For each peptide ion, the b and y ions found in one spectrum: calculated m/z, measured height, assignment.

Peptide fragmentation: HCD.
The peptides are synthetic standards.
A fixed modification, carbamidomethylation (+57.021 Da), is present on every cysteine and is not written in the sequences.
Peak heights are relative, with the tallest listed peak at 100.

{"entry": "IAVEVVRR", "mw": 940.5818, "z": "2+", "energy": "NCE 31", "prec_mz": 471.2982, "peaks": {"175.119": [100, "y1"],"185.128": [44, "b2"],"265.182": [11, "y4^2+"],"284.197": [6, "b3"],"379.238": [36, "y6^2+"],"414.756": [32, "y7^2+"],"658.399": [22, "y5"],"757.468": [10, "y6"],"767.477": [32, "b7"]}}

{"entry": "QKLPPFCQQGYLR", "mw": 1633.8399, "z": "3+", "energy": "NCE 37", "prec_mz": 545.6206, "peaks": {"175.119": [48, "y1"],"234.152": [4, "b4^2+"],"257.161": [5, "b2"],"282.679": [2, "b5^2+"],"288.203": [19, "y2"],"356.213": [2, "b6^2+"],"370.245": [29, "b3"],"436.228": [4, "b7^2+"],"451.266": [17, "y3"],"462.721": [2, "y7^2+"],"467.298": [14, "b4"],"508.288": [100, "y4"],"584.782": [14, "y9^2+"],"633.308": [37, "y10^2+"],"636.346": [67, "y5"],"711.419": [6, "b6"],"764.405": [56, "y6"],"871.449": [3, "b7"],"924.436": [47, "y7"],"1071.504": [14, "y8"],"1168.557": [16, "y9"]}}

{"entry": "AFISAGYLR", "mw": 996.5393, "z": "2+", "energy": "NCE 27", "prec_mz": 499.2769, "peaks": {"175.119": [3, "y1"],"219.113": [48, "b2"],"288.203": [1, "y2"],"332.197": [5, "b3"],"333.682": [1, "y6^2+"],"390.224": [5, "y7^2+"],"419.229": [3, "b4"],"451.266": [2, "y3"],"463.758": [1, "y8^2+"],"490.266": [2, "b5"],"508.288": [22, "y4"],"547.287": [1, "b6"],"579.325": [26, "y5"],"666.357": [100, "y6"],"710.351": [1, "b7"],"779.441": [53, "y7"],"926.509": [1, "y8"]}}

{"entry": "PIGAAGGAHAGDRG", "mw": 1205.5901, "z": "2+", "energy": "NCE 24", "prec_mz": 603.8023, "peaks": {"211.144": [26, "b2"],"232.140": [10, "y2"],"268.166": [15, "b3"],"339.203": [28, "b4"],"404.189": [9, "y4"],"410.240": [27, "b5"],"434.705": [3, "y10^2+"],"467.261": [9, "b6"],"470.223": [6, "y11^2+"],"475.226": [13, "y5"],"498.734": [100, "y12^2+"],"524.283": [3, "b7"],"555.276": [32, "y13^2+"],"566.286": [9, "b13^2+"],"612.285": [17, "y6"],"683.322": [6, "y7"],"732.379": [12, "b9"],"740.343": [14, "y8"],"797.365": [51, "y9"],"803.416": [5, "b10"],"868.402": [42, "y10"],"939.439": [10, "y11"],"975.464": [5, "b12"],"996.461": [74, "y12"],"1109.545": [4, "y13"]}}

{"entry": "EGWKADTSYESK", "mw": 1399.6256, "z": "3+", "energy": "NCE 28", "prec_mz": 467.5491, "peaks": {"147.113": [42, "y1"],"187.071": [10, "b2"],"234.145": [75, "y2"],"263.629": [10, "y4^2+"],"307.145": [5, "y5^2+"],"363.187": [42, "y3"],"514.748": [13, "y9^2+"],"526.251": [100, "y4"],"607.788": [5, "y10^2+"],"613.283": [70, "y5"],"636.299": [11, "y11^2+"],"714.330": [27, "y6"],"829.357": [8, "y7"],"900.395": [12, "y8"]}}

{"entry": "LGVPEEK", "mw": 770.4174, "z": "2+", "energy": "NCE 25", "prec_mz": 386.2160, "peaks": {"147.113": [1, "y1"],"171.113": [15, "b2"],"251.629": [4, "y4^2+"],"270.181": [6, "b3"],"276.155": [14, "y2"],"301.163": [3, "y5^2+"],"405.198": [2, "y3"],"496.277": [1, "b5"],"502.251": [100, "y4"],"601.319": [13, "y5"],"658.341": [52, "y6"]}}

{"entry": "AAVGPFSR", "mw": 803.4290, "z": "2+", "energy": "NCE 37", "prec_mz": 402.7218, "peaks": {"143.081": [26, "b2"],"175.119": [30, "y1"],"242.150": [2, "b3"],"253.640": [22, "y4^2+"],"262.151": [11, "y2"],"282.150": [2, "y5^2+"],"299.171": [1, "b4"],"409.219": [26, "y3"],"506.272": [33, "y4"],"563.294": [100, "y5"],"662.362": [29, "y6"],"733.399": [4, "y7"]}}